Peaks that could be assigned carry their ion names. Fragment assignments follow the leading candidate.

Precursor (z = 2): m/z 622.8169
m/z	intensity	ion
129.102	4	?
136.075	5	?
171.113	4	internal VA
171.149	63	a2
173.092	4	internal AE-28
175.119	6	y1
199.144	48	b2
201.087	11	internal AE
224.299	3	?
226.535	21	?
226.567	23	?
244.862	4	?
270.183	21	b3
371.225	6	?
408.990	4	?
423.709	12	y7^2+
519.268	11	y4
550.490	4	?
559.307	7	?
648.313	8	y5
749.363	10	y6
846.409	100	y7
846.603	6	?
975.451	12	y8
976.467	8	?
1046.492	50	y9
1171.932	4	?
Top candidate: VVAEPTEASWR, probability 0.99
PTMs: none; Elemental formula: C55H85N15O18; Intensity explained: 78%; Bond coverage: 7 of 10; Precursor neutral mass: 1243.619 Da

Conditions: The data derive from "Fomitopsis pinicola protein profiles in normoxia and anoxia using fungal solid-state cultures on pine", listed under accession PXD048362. The sample analysed here came from Fomitopsis pinicola. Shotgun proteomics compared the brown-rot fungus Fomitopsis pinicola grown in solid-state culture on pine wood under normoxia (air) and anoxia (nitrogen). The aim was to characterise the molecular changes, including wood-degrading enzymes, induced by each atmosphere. Digestion of the proteins employed trypsin. Run on Orbitrap Exploris 480.